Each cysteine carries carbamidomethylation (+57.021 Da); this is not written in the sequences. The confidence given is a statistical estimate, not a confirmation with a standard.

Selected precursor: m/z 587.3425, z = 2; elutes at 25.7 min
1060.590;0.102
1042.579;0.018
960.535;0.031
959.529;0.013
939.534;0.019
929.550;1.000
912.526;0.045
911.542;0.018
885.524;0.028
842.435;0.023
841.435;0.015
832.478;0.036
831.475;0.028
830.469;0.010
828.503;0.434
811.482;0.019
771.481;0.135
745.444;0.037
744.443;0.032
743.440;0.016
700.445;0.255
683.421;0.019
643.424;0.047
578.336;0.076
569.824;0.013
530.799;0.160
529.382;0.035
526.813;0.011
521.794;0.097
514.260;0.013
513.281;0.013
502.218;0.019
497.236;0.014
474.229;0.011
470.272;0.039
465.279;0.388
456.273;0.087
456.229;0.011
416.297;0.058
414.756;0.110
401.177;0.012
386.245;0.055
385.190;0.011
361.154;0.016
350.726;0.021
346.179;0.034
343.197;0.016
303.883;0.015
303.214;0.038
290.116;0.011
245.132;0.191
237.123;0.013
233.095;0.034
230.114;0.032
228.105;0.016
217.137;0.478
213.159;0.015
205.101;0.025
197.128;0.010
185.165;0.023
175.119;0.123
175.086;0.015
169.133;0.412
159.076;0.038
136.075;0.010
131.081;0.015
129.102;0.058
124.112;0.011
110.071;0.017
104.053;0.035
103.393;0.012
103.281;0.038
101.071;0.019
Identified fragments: 104.05 = immonium M, 131.08 = internal TG-CO, 159.08 = internal TG, 175.12 = y1, 205.10 = internal MT-CO, 217.14 = a2, 230.11 = internal TGA, 233.10 = internal MT, 245.13 = b2, 290.12 = internal MTG, 303.21 = y2, 346.18 = b3, 350.73 = y6^2+, 361.15 = internal MTGA, 385.19 = b4-H2O, 386.25 = y7^2+, 414.76 = y8^2+, 416.30 = y3, 456.23 = b5-H2O, 456.27 = y9-H2O^2+, 465.28 = y9^2+, 521.79 = y10-H2O^2+, 529.38 = y4, 530.80 = y10^2+, 578.34 = prec-H2O^2+, 643.42 = y5, 683.42 = y6-NH3, 700.45 = y6, 771.48 = y7, 811.48 = y8-NH3, 828.50 = y8, 911.54 = y9-H2O, 912.53 = y9-NH3, 929.55 = y9, 1042.58 = y10-H2O, 1060.59 = y10
Plausible peptides: {"LMTGAGNILKR": 0.99}
Mods: none | Formula: C50H92N16O14S | Matched intensity: 79% | Bond coverage: 10 of 10 | Source protein: Sodium/calcium exchanger 1 (SLC8A1, P32418) | Protein positions: 371-381

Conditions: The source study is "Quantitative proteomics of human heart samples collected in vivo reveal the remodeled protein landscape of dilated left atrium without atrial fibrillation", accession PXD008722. The sample material stems from Homo sapiens. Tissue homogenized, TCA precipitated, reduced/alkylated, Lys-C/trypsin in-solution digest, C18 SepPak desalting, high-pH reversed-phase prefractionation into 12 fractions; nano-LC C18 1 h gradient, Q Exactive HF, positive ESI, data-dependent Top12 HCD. Sample conditions: material: right atrium biopsy; clinical group: mitral valve regurgitation; fraction: 6. Proteins were digested with trypsin. Ions fragmented via HCD.